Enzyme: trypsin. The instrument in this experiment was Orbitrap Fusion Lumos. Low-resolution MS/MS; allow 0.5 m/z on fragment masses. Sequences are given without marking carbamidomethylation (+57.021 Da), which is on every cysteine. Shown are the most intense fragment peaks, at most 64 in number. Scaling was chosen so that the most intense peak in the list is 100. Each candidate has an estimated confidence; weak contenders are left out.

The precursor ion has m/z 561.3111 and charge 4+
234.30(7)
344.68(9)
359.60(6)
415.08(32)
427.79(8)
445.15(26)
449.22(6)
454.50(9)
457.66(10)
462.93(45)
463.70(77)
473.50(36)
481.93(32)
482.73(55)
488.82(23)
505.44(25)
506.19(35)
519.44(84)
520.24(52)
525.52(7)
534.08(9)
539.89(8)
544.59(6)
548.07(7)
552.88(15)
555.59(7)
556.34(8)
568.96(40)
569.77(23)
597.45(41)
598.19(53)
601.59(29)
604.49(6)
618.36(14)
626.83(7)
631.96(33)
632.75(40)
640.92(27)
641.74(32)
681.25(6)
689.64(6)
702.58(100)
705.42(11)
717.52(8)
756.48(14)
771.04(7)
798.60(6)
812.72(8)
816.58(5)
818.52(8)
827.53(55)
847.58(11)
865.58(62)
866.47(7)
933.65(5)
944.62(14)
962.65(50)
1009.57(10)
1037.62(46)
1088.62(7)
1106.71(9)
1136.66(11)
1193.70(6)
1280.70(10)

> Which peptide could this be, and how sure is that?
LAHRYDAPIVGSPYTIELVK
Probability correct: 99%

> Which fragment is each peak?
462.93 b8 2+, 481.93 y8 2+, 519.44 b9 2+, 525.52 y9 2+, 568.96 b10 2+, 597.45 b11 2+, 601.59 y5, 631.96 b12-H2O 2+, 640.92 b12 2+, 689.64 b13 2+, 702.58 y6, 756.48 b6, 771.04 b14 2+, 812.72 b15-H2O 2+, 827.53 b7, 847.58 y7-H2O, 865.58 y7, 866.47 y7 13C, 933.65 b17-H2O 2+, 944.62 y8-H2O, 962.65 y8, 1009.57 a9, 1037.62 b9, 1088.62 y10-H2O, 1106.71 y10, 1136.66 b10, 1193.70 b11, 1280.70 b12

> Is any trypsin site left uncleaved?
After R4; 1 in total.